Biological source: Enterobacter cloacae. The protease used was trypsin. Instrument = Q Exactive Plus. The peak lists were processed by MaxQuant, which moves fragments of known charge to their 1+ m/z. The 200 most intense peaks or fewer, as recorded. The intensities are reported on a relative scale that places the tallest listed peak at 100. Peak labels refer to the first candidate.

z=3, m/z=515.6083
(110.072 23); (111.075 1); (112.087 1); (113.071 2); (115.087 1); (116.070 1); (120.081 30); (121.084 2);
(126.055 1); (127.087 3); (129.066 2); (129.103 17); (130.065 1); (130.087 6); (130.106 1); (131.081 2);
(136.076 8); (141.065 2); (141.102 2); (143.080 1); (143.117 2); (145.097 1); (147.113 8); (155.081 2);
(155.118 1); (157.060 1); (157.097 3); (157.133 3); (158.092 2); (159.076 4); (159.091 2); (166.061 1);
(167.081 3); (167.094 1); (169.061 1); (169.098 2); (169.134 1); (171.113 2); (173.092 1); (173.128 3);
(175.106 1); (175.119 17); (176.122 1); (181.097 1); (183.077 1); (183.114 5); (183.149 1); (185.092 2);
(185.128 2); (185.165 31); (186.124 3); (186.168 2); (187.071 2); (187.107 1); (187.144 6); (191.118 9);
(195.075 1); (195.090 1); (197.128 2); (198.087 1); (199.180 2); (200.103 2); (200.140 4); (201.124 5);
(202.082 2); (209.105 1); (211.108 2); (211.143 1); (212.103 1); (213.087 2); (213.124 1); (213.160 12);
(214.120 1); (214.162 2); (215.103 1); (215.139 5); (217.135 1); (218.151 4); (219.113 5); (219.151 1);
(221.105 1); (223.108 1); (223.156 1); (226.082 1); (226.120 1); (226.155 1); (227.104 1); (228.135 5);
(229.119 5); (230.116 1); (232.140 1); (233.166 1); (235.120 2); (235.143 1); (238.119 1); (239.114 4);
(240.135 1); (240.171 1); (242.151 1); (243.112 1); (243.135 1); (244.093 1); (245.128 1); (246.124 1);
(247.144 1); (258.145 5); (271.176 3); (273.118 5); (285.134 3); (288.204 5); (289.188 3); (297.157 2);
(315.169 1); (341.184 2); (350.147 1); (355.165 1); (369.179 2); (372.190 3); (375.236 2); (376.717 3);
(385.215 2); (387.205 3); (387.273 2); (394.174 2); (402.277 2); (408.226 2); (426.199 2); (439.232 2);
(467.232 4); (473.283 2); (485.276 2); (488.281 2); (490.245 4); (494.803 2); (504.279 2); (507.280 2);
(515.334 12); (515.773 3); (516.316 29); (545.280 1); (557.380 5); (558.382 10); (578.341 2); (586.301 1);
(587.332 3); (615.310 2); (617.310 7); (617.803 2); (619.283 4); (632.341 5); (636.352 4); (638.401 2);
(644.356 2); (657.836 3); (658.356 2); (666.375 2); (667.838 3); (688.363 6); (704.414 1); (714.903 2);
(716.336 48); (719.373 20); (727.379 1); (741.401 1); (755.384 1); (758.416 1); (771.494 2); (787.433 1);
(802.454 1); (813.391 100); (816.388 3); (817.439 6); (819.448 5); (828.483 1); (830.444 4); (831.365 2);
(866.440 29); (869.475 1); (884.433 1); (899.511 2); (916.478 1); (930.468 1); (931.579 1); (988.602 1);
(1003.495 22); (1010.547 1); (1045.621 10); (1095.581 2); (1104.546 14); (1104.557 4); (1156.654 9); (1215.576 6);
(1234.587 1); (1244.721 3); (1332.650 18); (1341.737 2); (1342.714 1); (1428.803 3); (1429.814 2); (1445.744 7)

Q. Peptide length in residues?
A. It contains 14 residues.

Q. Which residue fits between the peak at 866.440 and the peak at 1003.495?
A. The interval measures 137.055 and matches histidine (H), residue mass 137.059.

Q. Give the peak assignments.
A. y1 175.119; y2 288.204; y3 375.236; y6 632.341; y7 719.373; y8 866.440; y9 1003.495; y10 1104.546; y12 1332.650; y13 1445.744; b2 213.160; y1-NH3 158.092; y2-NH3 271.176; y6-NH3 615.310; y11-H2O 1215.576; a2 185.165; int. AAS-H2O 212.103; int. AAS 230.116; imm(H) 110.072; imm(R-NH3) 112.087; imm(F) 120.081; imm(H) iso1 111.075; imm(F) iso1 121.084; y1 iso1 176.122; a2 iso1 186.168; b2 iso1 214.162

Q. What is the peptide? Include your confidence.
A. VLVETHFSDAASLR
Probability correct: 99%

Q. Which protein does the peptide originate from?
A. LacI family DNA-binding transcriptional regulator (HWQ14_15365, A0A7H8UG98), residues 323 to 336 (other genes whose proteins hold it: 1).

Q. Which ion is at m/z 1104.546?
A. At m/z 1104.546: y10, corresponding to the last 10 residues (THFSDAASLR), charge 1+.

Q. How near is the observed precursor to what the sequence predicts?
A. The error is +2.3 ppm, given a calculated m/z of 515.6071.